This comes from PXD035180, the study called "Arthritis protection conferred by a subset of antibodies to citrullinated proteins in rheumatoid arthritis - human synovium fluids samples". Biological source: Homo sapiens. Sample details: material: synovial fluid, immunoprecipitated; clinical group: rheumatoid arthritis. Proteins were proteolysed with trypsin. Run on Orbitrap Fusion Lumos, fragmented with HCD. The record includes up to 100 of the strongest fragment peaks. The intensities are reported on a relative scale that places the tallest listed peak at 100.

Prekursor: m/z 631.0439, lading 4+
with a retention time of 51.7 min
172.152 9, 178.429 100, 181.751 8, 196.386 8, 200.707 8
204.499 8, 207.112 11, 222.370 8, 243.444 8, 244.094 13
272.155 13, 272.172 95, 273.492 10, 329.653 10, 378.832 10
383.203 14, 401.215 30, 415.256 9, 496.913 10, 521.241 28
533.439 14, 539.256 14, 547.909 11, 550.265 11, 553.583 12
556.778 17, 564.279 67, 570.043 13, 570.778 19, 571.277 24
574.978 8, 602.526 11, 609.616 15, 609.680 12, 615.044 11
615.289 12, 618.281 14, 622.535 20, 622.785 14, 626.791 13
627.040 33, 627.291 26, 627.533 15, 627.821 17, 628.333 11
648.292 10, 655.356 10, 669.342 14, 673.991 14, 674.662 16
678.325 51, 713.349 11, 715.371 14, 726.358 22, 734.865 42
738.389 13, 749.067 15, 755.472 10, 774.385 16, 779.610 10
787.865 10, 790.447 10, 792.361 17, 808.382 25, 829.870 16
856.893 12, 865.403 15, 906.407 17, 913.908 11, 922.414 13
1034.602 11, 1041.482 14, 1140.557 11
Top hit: DQT[Formyl]IRFDHVITNM[Oxidation]NNNYEPR [0.80]
Precursor neutral mass: 2520.146 Da
Annotation: b2 244.094, y2 272.172, y3-H2O 383.203, y3 401.215, b8++ 521.241, b13+++ 539.256, y4 564.279, b9++ 570.778, b9++ isotope 571.277, p-CH4SO++++ 615.044, b15+++ 615.289, p-NH3++++ 626.791, p-NH3++++ isotope 627.040, y15+++ 627.291, y5 678.325, b12-NH3++ 726.358, b12++ 734.865, y6 792.361, b13++ 808.382, b14-NH3++ 856.893, b14++ 865.403, y7 906.407, b15-NH3++ 913.908, b8 1041.482, b9 1140.557